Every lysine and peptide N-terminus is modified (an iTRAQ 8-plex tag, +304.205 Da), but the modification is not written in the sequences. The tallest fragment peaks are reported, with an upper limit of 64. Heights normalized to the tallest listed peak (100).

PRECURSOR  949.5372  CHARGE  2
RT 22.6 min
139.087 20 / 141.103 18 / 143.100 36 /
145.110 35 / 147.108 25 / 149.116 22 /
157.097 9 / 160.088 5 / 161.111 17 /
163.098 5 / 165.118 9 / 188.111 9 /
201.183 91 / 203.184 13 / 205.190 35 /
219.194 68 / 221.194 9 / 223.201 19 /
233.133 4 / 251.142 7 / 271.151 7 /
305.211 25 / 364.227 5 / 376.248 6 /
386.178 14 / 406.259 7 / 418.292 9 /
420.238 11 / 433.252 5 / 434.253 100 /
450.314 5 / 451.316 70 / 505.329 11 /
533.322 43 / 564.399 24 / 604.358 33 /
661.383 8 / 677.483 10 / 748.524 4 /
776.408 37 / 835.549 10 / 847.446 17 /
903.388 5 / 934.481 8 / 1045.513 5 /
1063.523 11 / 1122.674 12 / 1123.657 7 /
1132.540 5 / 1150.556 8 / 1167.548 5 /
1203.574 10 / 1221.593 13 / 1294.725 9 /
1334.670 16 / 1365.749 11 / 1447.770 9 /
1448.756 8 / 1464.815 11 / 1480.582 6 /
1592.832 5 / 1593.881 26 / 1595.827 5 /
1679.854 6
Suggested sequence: EVAGDASESALLK (99%)
Modifications: only the fixed ones
Intensity explained: 47%
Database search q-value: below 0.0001
Residues the ladder does not order: none
Peak annotations: tag ion = 305.211, a(1) = 406.259, b(1) = 434.253, y(1) = 451.316, a(2) = 505.329, b(2) = 533.322, y(2) = 564.399, b(3) = 604.358, b(4) = 661.383, y(3) = 677.483, y(4) = 748.524, b(5) = 776.408, y(5) = 835.549, b(6) = 847.446, b(7) = 934.481, b(8)-18 = 1045.513, b(8) = 1063.523, y(8) = 1122.674, b(9)-18 = 1132.540, b(9) = 1150.556, b(10)-18 = 1203.574, b(10) = 1221.593, y(10) = 1294.725, b(11) = 1334.670, y(11) = 1365.749, b(12) = 1447.770, y(12) = 1464.815

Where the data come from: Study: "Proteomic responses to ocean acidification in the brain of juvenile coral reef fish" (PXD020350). The sample material stems from Acanthochromis polyacanthus. Conditions of this sample: material: whole brain; time: juvenile, 5 weeks old; extract: protein, tryptic peptides, SCX fractionated; mixed channels: control and elevated CO2 (short-term, long-term, inter-generational) for sensitive and tolerant parental phenotypes. The sample was digested using trypsin. For these measurements the instrument was Q Exactive HF.